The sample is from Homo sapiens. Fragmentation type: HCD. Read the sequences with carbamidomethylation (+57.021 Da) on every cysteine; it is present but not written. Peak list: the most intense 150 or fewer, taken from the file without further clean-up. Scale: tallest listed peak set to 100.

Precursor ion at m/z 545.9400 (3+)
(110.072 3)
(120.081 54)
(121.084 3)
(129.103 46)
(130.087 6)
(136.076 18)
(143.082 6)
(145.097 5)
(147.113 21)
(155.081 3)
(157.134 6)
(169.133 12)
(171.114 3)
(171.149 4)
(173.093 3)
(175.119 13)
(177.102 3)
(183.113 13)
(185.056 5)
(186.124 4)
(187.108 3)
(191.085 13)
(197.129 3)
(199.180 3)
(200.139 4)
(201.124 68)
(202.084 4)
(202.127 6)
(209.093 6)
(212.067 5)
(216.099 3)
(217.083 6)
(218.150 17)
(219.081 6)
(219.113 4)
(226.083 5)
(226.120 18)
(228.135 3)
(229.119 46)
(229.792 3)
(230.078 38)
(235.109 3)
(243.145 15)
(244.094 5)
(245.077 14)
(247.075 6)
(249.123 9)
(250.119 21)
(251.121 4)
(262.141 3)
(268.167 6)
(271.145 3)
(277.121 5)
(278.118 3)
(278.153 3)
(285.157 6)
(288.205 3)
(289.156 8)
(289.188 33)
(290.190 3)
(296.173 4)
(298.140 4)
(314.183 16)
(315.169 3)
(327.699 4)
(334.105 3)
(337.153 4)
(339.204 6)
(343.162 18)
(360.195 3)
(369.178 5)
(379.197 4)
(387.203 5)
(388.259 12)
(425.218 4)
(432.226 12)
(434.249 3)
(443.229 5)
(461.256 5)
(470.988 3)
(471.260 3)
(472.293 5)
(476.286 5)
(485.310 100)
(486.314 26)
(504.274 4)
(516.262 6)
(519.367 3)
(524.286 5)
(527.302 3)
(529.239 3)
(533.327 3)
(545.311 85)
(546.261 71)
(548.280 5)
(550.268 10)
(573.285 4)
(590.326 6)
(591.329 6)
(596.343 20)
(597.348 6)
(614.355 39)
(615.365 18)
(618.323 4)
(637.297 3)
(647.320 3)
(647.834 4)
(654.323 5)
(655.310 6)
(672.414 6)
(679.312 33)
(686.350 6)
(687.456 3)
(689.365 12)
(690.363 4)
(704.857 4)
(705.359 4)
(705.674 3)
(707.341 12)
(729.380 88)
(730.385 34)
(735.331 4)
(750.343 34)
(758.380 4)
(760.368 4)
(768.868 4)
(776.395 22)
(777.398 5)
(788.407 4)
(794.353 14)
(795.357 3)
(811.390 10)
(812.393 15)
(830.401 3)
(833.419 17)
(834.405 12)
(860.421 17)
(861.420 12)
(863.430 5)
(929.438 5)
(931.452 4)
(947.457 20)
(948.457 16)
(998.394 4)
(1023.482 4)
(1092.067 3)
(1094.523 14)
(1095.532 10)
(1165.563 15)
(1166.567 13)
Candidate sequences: {"VENKAFSMDEPVAAK": 0.99}
Formula: C71H114N18O24S
Monoisotopic mass: 1634.7974 Da
Explained intensity: 57%
Bonds covered: 14 of 14
Organism: Homo sapiens
Measured neutral mass: 1634.798 Da
Order not shown by the fragments: none
Identified fragments: 485.310 y5+, 729.380 y7+, 201.124 a2+, 120.081 immonium F, 229.119 b2+, 129.103 y1-H2O+, 614.355 y6+, 730.385 y7+ M+1, 289.188 y3+, 486.314 y5+ M+1, 776.395 b7+, 147.113 y1+, 596.343 y6-H2O+, 947.457 y9+, 343.162 b3+, 218.150 y2+, 860.421 y8+, 948.457 y9+ M+1, 314.183 internal NKA, 243.145 internal NK, 1165.563 y11+, 1094.523 y10+, 245.077 internal DE, 191.085 internal SM-CO, 1166.567 y11+ M+1, 169.133 internal PV-CO, 689.365 b6+, 388.259 y4+, 861.420 y8+ M+1, 1095.532 y10+ M+1, 268.167 internal PVA, 130.087 y1-NH3+, 143.082 internal AA, 217.083 internal DE-CO, 339.204 internal PVAA, 597.348 y6-H2O+ M+1, 247.075 internal MD, 219.081 internal SM, 202.127 a2+ M+1, 443.229 internal ENKA, 929.438 y9-H2O+, 461.256 internal NKAF, 145.097 y3++, 777.398 b7+ M+1, 226.083 internal EN-H2O, 524.286 b5-H2O+, 244.094 internal EN, 690.363 b6+ M+1, 200.139 y2-H2O+, 758.380 b7-H2O+, 219.113 internal AF, 768.868 y14++, 760.368 y14-NH3++, 216.099 internal EN-CO, 171.114 internal VA, 121.084 immonium F M+1, 235.109 internal FS, 334.105 internal SMD, 315.169 a3+, 471.260 b4+, 290.190 y3+ M+1, 197.129 internal PV